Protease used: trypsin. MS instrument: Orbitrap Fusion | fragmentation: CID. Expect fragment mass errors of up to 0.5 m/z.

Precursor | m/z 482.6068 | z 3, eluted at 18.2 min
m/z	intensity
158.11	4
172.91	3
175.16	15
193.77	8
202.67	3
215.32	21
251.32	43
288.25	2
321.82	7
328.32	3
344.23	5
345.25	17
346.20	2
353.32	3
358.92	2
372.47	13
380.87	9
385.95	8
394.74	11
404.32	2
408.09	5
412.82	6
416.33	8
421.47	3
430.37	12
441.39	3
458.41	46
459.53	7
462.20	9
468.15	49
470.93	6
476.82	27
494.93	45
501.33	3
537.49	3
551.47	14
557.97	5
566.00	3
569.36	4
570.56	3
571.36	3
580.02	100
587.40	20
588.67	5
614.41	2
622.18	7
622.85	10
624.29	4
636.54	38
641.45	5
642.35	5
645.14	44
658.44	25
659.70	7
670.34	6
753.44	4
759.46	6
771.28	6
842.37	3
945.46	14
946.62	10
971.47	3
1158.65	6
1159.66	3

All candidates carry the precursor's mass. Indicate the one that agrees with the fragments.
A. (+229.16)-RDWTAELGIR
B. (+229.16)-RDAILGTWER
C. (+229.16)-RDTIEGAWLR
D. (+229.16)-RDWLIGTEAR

Choose A, (+229.16)-RDWTAELGIR. Looking at matched b and y ions, we get 21 for A, 9 for B, 10 for C and 9 for D.

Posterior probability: 99%
Fragment matches: [(175.16, "y1"), (288.25, "y2"), (345.25, "y3"), (458.41, "y4"), (587.40, "y5"), (658.44, "y6"), (759.46, "y7"), (945.46, "y8"), (193.77, "b1²⁺"), (501.33, "b2"), (251.32, "b2²⁺"), (344.23, "b3²⁺"), (394.74, "b4²⁺"), (430.37, "b5²⁺"), (494.93, "b6²⁺"), (551.47, "b7²⁺"), (1158.65, "b8"), (580.02, "b8²⁺"), (636.54, "b9²⁺"), (158.11, "y1-NH3"), (328.32, "y3-NH3"), (441.39, "y4-NH3"), (569.36, "y5-H2O"), (641.45, "y6-NH3"), (670.34, "b3-NH3"), (971.47, "b6-NH3"), (476.82, "p-H2O³⁺"), (459.53, "y4 iso1"), (946.62, "y8 iso1"), (1159.66, "b8 iso1")]